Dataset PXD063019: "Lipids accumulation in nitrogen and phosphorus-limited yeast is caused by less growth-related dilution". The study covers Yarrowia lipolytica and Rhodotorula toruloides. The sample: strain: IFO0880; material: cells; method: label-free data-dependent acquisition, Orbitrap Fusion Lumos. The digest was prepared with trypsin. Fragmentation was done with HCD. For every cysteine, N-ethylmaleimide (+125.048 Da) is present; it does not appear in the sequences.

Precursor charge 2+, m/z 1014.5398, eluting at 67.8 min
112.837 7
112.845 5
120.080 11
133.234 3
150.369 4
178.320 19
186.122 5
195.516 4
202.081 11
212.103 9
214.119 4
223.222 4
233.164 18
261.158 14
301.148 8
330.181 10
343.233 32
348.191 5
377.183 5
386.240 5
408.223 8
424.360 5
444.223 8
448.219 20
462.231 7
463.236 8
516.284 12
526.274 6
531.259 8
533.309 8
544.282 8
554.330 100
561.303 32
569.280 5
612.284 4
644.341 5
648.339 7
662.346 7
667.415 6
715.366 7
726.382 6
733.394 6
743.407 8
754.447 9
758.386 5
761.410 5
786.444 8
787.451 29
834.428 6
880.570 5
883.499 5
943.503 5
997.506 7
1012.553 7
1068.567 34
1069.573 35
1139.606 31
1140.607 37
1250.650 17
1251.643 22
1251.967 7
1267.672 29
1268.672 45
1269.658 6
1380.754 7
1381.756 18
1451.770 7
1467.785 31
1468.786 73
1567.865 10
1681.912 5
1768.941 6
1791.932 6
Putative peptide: FLSNVSIQAGEQSIPNPVK, 0.99
Chemical formula: C90H146N24O29
Matched intensity: 64%
Backbone bonds with an ion: 12 of 18
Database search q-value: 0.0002
Residues whose order the peaks leave open: F1-L2, G10-Q12, P15-N16, P17-K19
Peak assignments: y3 343.233, y5 554.330, y6 667.415, y7 754.447, y10 1068.567, y11 1139.606, y12 1267.672, y13 1380.754, y14 1467.785, b2 261.158, b3 348.191, b4 462.231, b5 561.303, b6 648.339, b7 761.410, y10-NH3++ 526.274, y12-NH3 1250.650, b3-H2O 330.181, b4-H2O 444.223, b5-NH3 544.282, b7-H2O 743.407, b9-NH3 943.503, a2 233.164, a5 533.309, int NV-CO 186.122, int SN 202.081, int PN 212.103, int NV 214.119, int SNV 301.148, int PNPV 408.223, F immonium 120.080, y10 isotope 1069.573, y11 isotope 1140.607, y12-NH3 isotope 1251.643, y12 isotope 1268.672